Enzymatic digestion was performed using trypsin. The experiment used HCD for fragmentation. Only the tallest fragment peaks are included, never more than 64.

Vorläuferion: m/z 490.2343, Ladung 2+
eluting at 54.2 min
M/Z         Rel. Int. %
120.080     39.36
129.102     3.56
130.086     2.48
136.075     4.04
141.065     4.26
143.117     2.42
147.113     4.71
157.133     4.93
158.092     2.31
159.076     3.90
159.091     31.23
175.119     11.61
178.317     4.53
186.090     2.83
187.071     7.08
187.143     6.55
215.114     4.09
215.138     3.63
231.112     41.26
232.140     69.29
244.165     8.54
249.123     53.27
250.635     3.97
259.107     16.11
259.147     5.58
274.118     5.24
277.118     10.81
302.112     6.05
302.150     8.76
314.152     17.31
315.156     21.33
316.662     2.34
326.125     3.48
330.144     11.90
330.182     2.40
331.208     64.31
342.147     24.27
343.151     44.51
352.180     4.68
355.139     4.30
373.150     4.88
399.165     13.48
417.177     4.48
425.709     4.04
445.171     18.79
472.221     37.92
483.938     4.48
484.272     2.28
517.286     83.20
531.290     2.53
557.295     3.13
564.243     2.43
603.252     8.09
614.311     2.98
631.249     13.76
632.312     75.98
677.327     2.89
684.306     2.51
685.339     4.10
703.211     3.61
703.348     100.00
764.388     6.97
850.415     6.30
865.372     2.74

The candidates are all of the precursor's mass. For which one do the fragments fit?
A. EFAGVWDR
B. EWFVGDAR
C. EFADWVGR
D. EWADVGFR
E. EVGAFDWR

(C)

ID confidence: confident
Peak annotations: y1 (175.119), y2 (232.140), y3 (331.208), y4 (517.286), y4^2 (259.147), y5 (632.312), y5^2 (316.662), y6 (703.348), y6^2 (352.180), y7 (850.415), y7^2 (425.709), b2 (277.118), y1-17 (158.092), y2-17 (215.114), y4-17^2 (250.635), y5-18 (614.311), y6-18 (685.339), b2-18 (259.107), b3-18 (330.144), b4-18 (445.171), b5-18 (631.249), a2 (249.123), int. AD-28 (159.076), int. AD (187.071), int. DW-28 (274.118), int. DW (302.112), int. ADW (373.150), int. ADWV (472.221), imm. F (120.080), imm. W (159.091)